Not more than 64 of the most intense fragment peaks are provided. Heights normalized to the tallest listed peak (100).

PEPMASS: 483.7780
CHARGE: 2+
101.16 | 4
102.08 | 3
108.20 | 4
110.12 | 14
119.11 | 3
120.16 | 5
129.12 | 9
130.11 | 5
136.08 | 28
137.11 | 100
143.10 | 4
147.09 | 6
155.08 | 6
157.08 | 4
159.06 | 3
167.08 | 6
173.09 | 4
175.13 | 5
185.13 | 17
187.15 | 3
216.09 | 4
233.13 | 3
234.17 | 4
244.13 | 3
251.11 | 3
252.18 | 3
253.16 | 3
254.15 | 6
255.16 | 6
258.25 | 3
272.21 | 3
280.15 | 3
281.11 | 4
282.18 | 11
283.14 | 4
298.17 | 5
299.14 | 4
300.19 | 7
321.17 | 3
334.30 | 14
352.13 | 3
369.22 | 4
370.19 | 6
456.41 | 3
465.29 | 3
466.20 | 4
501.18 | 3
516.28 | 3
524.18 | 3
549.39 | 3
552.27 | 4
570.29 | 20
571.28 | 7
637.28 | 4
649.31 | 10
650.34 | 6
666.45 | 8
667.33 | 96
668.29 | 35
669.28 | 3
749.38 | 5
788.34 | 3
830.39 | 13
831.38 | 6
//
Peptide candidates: {"K[Label:13C(6)15N(2)]YPSLANR[Label:13C(6)15N(4)]": "99%"}
Modifications: a heavy SILAC label on K1 and a heavy SILAC label on R8; Calculated mass: 965.5413 Da; Intensity explained: 45%; Cleavages seen: 5 of 7; Protein: Dynamin-1-like protein (DNM1L, O00429); Organism: Homo sapiens; Observed mass: 965.541 Da
Assigned peaks: y1 at 185.13; y3 at 370.19; y5 at 570.29; y6 at 667.33; y6(2+) at 334.30; y7 at 830.39; b2 at 300.19; y1-18 at 167.08; y2-18 at 281.11; y3-18 at 352.13; y4-18 at 465.29; y5-18 at 552.27; y6-18 at 649.31; b2-18 at 282.18; a2 at 272.21; a3 at 369.22; immonium Y at 136.08; y5 13C at 571.28; y7 13C at 831.38

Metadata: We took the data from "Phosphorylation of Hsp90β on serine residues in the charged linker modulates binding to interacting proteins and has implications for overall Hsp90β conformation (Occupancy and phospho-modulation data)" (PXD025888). Taxon: Homo sapiens. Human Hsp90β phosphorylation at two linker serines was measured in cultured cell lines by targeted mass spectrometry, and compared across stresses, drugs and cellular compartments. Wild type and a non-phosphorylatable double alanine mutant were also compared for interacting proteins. Analysis was carried out on Orbitrap Fusion. Fragment tolerance: 0.5 m/z.